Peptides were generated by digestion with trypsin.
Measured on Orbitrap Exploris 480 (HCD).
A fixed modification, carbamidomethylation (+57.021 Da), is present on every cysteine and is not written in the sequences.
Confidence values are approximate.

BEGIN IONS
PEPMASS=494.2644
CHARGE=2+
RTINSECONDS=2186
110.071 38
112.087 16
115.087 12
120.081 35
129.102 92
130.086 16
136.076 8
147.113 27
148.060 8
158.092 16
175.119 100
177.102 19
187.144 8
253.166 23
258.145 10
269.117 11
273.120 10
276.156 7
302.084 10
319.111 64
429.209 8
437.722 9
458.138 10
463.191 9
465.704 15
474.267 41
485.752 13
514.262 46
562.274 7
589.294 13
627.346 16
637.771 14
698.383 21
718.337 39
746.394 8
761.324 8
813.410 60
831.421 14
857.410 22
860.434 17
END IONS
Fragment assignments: 112.087 (imm. R-NH3), 158.092 (y1-NH3), 175.119 (y1), 253.166 (b2-NH3), 273.120 (y2-NH3), 429.209 (y7-NH3++), 437.722 (y7++), 474.267 (y4), 485.752 (precursor-NH3++), 514.262 (b4), 589.294 (y5), 627.346 (b5), 698.383 (b6), 718.337 (y6), 813.410 (b7), 857.410 (y7-NH3)
Peptide call: IREDLADR
Conf.: 99%
Formula: C40H70N14O15; Precursor error: -0.3 ppm; Matched intensity: 49%; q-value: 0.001; Order not shown by the fragments: none